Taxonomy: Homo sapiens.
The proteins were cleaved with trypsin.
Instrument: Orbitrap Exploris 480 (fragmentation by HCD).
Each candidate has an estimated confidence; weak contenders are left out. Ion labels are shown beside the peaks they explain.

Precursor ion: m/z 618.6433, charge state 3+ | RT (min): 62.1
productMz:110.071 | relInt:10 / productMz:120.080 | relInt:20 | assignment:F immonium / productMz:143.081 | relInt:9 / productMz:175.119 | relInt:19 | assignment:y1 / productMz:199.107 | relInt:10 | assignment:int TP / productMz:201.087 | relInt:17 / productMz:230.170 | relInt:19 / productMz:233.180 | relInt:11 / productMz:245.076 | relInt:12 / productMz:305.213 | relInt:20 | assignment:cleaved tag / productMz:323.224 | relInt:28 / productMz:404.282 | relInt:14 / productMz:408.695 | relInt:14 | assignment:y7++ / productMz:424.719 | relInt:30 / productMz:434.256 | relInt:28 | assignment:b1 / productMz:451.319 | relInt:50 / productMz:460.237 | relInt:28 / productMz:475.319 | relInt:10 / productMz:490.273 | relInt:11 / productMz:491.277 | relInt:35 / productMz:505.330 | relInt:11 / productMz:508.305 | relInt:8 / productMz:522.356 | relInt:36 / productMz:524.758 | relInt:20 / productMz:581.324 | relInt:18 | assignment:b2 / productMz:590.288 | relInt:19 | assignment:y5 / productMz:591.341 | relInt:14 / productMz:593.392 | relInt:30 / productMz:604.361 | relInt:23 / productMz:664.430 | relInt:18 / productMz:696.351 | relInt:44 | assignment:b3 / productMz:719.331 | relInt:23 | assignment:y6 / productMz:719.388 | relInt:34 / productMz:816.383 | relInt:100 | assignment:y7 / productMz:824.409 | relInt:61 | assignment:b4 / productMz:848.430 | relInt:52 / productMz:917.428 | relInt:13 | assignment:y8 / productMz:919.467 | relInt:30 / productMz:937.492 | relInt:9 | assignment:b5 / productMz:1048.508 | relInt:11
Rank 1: (+304.21)-EFDQLTPEESQAR
Match confidence: 0.99
Close rivals: -
Modifications: a TMTpro tag on the N-terminus | Chemical formula: C73[13C]7H125N19[15N]2O29 | Matched intensity: 41% | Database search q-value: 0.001 | From protein: Reticulocalbin-3 (RCN3, Q96D15) | Organism: Homo sapiens | Stretches of unproven order: E9-A12